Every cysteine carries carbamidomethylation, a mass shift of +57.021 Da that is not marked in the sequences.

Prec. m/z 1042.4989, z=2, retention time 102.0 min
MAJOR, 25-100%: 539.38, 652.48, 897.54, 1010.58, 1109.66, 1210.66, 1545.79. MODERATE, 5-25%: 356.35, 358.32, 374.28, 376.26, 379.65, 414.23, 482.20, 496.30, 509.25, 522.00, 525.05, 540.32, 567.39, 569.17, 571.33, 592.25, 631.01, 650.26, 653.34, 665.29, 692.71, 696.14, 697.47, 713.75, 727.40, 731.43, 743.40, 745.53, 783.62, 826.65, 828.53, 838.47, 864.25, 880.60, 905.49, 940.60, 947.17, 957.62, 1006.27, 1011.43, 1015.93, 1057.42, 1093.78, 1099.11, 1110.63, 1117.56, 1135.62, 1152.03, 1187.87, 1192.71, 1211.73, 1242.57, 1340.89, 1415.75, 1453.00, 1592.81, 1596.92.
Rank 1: SSGGIDDIETVINMLYNSR
P(correct): 99%
PTMs: none
Formula: C87H142N24O33S
Monoisotopic mass: 2082.9892 Da
Mass error: -2.8 ppm
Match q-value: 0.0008
Order not fixed by the main ion series: S1-D7, N17-R19
Annotation: y3-H2O = 358.32, a5 = 374.28, y3 = 376.26, y4 = 539.38, y4 M+1 = 540.32, y5 = 652.48, y5 M+1 = 653.34, b8-H2O = 727.40, b8 = 745.53, y6 = 783.62, y7-NH3 = 880.60, y7 = 897.54, y8 = 1010.58, y8 M+1 = 1011.43, y9 = 1109.66, y9 M+1 = 1110.63, y10-H2O = 1192.71, y10 = 1210.66, y10 M+1 = 1211.73, b14-NH3 = 1415.75, y12 = 1453.00, b15 = 1545.79

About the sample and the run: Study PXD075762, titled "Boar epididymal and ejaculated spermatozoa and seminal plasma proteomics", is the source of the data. Source species: Sus scrofa domesticus. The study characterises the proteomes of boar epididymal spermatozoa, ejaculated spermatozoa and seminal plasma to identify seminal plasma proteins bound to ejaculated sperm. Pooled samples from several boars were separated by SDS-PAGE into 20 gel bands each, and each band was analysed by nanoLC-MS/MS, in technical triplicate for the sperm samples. Conditions of this sample: strain: Pietrain; material: epididymal spermatozoa; health: mature fertile; fraction: gel band 20; extract: SDS extraction, SDS-PAGE in-gel tryptic digest. Peptides were generated by digestion with trypsin. MS instrument: LTQ Orbitrap Velos | fragmentation: CID. MS2 resolution: low (0.5 m/z tolerance).